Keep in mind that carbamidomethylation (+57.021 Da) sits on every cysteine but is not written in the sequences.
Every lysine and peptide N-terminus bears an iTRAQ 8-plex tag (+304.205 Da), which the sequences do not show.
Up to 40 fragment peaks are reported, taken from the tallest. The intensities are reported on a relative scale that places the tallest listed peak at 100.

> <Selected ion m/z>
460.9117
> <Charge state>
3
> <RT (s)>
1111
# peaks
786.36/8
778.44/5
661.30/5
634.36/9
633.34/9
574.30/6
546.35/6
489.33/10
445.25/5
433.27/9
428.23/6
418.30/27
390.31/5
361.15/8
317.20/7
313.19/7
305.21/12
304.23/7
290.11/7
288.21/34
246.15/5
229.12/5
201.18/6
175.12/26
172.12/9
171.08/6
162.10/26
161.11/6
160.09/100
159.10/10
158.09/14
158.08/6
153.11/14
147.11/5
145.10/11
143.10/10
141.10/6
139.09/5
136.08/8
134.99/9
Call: LAWSESVER
Conf.: possible, 55%
Assigned peaks:
175.12,y1+
418.30,b1+
489.33,b2+
158.09,y1-NH3+
390.31,a1+

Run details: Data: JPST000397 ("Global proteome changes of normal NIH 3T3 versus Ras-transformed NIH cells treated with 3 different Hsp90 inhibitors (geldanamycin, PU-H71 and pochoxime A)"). The analysed material came from Mus musculus. Conditions of this sample: material: cultured fibroblast cells; time: 24 h treatment; medium: DMEM with 10% fetal bovine serum; mixed in run: normal NIH-3T3 and Ras-transformed NIH-3T3 cells treated with vehicle (DMSO), geldanamycin, PU-H71 or pochoxime A. The digestion used trypsin. Acquisition was done on TripleTOF 5600.